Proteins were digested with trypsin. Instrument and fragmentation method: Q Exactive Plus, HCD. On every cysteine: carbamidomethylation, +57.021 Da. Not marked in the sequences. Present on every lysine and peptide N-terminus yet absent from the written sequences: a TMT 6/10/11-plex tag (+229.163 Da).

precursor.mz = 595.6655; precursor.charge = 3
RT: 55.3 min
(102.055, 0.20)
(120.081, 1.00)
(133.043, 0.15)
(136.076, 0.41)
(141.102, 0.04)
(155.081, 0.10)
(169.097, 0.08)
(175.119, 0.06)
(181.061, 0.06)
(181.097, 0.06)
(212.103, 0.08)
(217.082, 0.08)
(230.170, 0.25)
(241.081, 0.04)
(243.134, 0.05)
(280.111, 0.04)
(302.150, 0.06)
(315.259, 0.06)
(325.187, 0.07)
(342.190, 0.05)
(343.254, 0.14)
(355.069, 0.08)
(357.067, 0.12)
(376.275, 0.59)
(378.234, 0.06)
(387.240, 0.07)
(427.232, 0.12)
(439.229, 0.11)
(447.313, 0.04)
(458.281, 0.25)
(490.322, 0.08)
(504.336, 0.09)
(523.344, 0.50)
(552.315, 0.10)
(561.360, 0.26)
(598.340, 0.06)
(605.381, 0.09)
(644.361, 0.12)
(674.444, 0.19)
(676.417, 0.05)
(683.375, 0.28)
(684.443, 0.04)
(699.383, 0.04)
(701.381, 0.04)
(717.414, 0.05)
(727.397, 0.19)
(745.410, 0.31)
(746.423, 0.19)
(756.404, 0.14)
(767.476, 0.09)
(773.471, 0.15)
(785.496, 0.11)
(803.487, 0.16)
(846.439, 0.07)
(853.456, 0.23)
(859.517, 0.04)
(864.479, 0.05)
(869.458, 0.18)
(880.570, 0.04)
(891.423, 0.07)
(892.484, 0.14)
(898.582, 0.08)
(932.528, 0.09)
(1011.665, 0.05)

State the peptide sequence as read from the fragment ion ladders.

Neutral precursor mass: 1783.975 Da, from m/z 595.6655 at charge 3+.

y series, reading in from the C-terminus, initial value water plus a proton (19.018):
y1 175.119: +156.101 = R
y3 439.229: +264.110 = tentatively T + Y, order unknown
y4 552.315: +113.086 = L/I
y5 699.383: +147.068 = F
y6 756.404: +57.021 = G
y7 853.456: +97.052 = P
What is left from the last y ion to MH+: 931.53 = residues left unassigned

The b ladder begins at 1.007 (a proton) and is read from the N-terminus:
b1 343.254: +342.247 = L/I with the terminal +229.16
b2 490.322: +147.068 = F
b3 561.360: +71.038 = A
b4 674.444: +113.084 = L/I
b5 803.487: +129.043 = E
b6 932.528: +129.041 = E

From these steps alone: LFALEEPGFL<gap 264.110>R. L is written for L/I.

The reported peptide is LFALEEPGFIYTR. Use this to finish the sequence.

The gap of 264.110 is YT, calculated 264.111.
The peptide's calculated mass is 1783.971 Da.

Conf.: 99%
Peak annotations:
175.119	y1
439.229	y3
552.315	y4
699.383	y5
756.404	y6
853.456	y7
427.232	y7++
343.254	b1
490.322	b2
561.360	b3
674.444	b4
803.487	b5
932.528	b6
315.259	a1
302.150	internal PGF
102.055	immonium E
120.081	immonium F
136.076	immonium Y
230.170	whole tag